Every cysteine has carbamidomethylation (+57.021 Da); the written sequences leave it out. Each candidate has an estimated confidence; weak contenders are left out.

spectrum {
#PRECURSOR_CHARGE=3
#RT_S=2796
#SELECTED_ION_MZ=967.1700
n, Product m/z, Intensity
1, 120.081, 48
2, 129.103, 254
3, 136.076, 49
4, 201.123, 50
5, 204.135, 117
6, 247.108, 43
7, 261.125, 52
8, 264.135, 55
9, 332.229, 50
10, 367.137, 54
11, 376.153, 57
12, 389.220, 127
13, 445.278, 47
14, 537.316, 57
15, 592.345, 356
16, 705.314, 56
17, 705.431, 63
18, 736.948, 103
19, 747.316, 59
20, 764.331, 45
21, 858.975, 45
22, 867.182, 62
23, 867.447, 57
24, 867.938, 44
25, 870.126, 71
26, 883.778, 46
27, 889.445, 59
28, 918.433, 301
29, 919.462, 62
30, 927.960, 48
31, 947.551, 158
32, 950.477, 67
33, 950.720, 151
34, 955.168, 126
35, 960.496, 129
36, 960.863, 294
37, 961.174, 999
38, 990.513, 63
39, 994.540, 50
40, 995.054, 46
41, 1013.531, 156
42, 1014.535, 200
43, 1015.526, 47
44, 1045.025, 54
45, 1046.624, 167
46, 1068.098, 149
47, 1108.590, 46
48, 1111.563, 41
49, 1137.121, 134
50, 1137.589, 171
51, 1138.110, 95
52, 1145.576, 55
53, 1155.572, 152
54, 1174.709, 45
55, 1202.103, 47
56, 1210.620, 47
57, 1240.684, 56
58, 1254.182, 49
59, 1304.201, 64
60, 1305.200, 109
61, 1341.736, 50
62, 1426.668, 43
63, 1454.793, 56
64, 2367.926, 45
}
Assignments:
- y2 +GK, 204.14
- y3 +K, 332.23
- y5 +PY, 592.35
- y6 +I, 705.43
- y8 +LE, 947.55
- y9 +V, 1046.62
- y10 +K, 1174.71
- y13^2+ +VQA, 736.95
- y15^2+ +ED, 858.98
- y18^2+ +ASL, 994.54
- y19^2+ +F, 1068.10
- y23^2+, 1304.20
- b6, 764.33
- y1-H2O, 129.10
- b3-NH3, 376.15
- b6-NH3, 747.32
- b12-NH3^2+, 705.31
- b16-NH3^2+, 918.43
- b20-NH3^2+, 1145.58
- a2, 264.14
- p-NH3^3+, 961.17
- int SL, 201.12
- int PY, 261.13
- int PYK, 389.22
- immonium F, 120.08
- immonium Y, 136.08
Ranked matches:
#1 QYTSFHFASLEDVQAKVLEIPYKGK picked at isotope +1 (0.60)
#2 Q(+0.98)YTSFHFASLEDVQAKVLEIPYKGK (0.30)
From protein: Serpin B3 (SERPINB3, P29508); Position in protein: 215-239; Neutral mass: 2898.488 Da (M+1 peak)

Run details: Taxon: Homo sapiens. Proteins were digested with trypsin. Note that fragmentation was by HCD.